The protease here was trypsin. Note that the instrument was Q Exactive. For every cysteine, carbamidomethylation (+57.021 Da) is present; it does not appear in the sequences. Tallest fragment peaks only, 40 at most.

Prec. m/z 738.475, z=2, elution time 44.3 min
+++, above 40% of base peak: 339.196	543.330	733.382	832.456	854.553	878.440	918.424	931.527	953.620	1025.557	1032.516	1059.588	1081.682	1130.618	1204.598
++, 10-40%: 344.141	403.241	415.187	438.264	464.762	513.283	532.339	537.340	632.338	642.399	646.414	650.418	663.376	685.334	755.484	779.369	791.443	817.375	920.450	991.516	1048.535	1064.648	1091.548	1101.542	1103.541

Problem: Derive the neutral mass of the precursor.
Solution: Subtract 1.00728 from the m/z and multiply the result by 2: 1474.935 Da.

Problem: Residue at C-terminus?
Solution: Lysine, written K.

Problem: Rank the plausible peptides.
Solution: {"IAPIQVVIVPIWK": 0.99}

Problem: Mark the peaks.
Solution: {"543.330": "y4", "642.399": "y5", "755.484": "y6", "854.553": "y7", "953.620": "y8", "1081.682": "y9", "646.414": "y11^2", "1064.648": "y9-NH3", "537.340": "int PIQVV"}

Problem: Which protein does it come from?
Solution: Proline--tRNA ligase, chloroplastic/mitochondrial (OVA6, Q9FYR6), residues 344 to 356 (shared; other genes: 1).

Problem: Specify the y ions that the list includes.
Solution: y4, y5, y6, y7, y8, y9 and y11.